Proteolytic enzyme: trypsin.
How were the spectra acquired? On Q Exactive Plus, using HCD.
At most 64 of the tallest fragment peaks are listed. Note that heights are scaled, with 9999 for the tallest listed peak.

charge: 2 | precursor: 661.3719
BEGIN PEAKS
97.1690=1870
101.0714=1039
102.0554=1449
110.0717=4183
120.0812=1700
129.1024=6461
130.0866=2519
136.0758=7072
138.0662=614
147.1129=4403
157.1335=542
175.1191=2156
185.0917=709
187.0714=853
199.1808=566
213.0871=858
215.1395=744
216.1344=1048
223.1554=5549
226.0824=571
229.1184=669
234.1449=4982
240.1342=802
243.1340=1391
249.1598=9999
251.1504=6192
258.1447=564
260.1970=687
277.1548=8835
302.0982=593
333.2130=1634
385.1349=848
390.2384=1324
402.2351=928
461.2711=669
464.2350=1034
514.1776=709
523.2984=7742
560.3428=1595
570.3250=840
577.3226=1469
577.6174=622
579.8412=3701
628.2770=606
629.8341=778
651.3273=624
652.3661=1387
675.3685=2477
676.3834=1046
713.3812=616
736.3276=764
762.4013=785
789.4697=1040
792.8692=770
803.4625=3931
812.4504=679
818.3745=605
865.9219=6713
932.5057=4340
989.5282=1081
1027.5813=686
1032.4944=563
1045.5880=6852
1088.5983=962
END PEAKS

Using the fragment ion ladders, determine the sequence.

Neutral mass 1320.729 Da (precursor m/z 661.3719, 2+).

The y series is read from the C-terminus and starts from water plus a proton (19.018):
y1 147.1129: +128.0951 = K
y2 234.1449: +87.0320 = S
y3 333.2130: +99.0681 = V
y4 461.2711: +128.0581 = Q
y5 560.3428: +99.0717 = V
y6 675.3685: +115.0257 = D
y7 803.4625: +128.0940 = K
y8 932.5057: +129.0432 = E
y9 1045.5880: +113.0823 = L/I
Step from the final y ion to the whole peptide (MH+): 276.15 = a gap that fits L/I + Y (order open)

Here is the b series, read from the N-terminus and starting from a proton (1.007):
b2 277.1548: +276.1475 = a gap that fits L/I + Y (order open)
b3 390.2384: +113.0836 = L/I
b? 762.4013: +372.1629 = perhaps W + W
b? 989.5282: +227.1269 = a gap that fits A + R, or L/I + N, or Q + V (order open)
b? 1088.5983: +99.0701 = V
Gap between the last b ion and the whole peptide (MH+, less water): 215.13 = a gap that fits K + S (order open)

Together the steps give [276.1475 Da]LEKDVQVSK, with each open stretch written as its mass. Each L may be isoleucine.

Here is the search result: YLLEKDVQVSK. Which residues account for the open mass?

YL accounts for the 276.1475 gap (calc. 276.147).
The whole peptide comes to 1320.729 Da, against 1320.729 measured.

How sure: very high
Interpreted peaks: 101.07 imm(Q), 102.06 imm(E), 129.10 y1-H2O, 130.09 y1-NH3, 136.08 imm(Y), 147.11 y1, 215.14 int(LE-CO), 216.13 y2-H2O, 234.14 y2, 240.13 int(EK-H2O), 243.13 int(LE), 249.16 a2, 258.14 int(EK), 277.15 b2, 333.21 y3, 390.24 b3, 402.24 y7^2+, 461.27 y4, 523.30 y9^2+, 560.34 y5, 579.84 y10^2+, 652.37 prec-H2O^2+, 675.37 y6, 762.40 b6, 803.46 y7, 932.51 y8, 989.53 b8, 1027.58 y9-H2O, 1045.59 y9, 1088.60 b9